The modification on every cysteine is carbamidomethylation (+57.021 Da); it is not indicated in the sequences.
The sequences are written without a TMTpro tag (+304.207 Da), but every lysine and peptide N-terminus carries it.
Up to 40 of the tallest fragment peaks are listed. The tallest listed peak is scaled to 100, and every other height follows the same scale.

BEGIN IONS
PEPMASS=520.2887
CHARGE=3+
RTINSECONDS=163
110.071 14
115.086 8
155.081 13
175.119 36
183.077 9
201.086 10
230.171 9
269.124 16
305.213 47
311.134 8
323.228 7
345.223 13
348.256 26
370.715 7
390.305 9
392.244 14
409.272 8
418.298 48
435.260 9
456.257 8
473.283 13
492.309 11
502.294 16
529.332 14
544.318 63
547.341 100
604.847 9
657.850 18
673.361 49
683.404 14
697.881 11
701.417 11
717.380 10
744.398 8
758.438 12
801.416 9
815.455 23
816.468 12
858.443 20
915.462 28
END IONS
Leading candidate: LEPGGGAEAQAVR
Conf.: high
Mods: only the fixed ones
Precursor error: +0.5 ppm
Explained intensity: 75%
Cleavages seen: 11 of 12
Taxon: Homo sapiens
Observed mass: 1557.844 Da
Residues the ladder does not order: A11-V12
Annotated peaks: y(1) +R 175.119 | y(3) +AV 345.223 | y(4) +Q 473.283 | y(5) +A 544.318 | y(6) +E 673.361 | y(7) +A 744.398 | y(8) +G 801.416 | y(9) +G 858.443 | y(10) +G 915.462 | b(1) +L 418.298 | b(2) +E 547.341 | b(4) +PG 701.417 | b(5) +G 758.438 | b(6) +G 815.455 | y(4)-NH3 456.257 | b(2)-H2O 529.332 | b(4)-H2O 683.404 | a(1) 390.305 | int PG 155.081 | int AE-H2O 183.077 | int AE 201.086 | int PGGG 269.124 | cleaved tag 305.213

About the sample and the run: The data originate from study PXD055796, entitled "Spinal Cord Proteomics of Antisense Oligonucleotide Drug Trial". The sample was obtained from Homo sapiens. Digestion: trypsin. MS instrument: Orbitrap Astral | fragmentation: HCD.